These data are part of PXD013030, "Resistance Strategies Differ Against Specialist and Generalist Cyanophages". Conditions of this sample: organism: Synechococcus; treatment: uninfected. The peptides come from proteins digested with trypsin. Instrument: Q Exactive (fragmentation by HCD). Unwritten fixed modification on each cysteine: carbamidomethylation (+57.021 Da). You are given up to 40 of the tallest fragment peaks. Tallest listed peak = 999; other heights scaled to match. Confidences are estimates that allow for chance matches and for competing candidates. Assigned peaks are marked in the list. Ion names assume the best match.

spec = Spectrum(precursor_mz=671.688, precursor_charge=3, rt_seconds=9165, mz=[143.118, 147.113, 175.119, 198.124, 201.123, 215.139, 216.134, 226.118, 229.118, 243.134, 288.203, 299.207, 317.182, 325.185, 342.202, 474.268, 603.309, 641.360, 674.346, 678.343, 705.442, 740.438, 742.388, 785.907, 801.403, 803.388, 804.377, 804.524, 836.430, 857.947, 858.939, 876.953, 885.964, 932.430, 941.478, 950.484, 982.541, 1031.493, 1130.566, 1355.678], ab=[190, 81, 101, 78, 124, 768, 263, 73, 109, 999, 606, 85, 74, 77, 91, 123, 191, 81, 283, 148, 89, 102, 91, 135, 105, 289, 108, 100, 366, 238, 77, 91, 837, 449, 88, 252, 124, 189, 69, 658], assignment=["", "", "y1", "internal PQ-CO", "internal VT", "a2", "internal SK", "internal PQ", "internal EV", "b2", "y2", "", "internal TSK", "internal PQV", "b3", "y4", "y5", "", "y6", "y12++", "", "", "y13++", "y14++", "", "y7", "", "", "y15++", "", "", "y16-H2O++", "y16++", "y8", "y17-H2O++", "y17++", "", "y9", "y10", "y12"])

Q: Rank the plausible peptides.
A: IEVTSKPQVVEEAEADLR
P(correct): 0.99
Alternative assignments: none found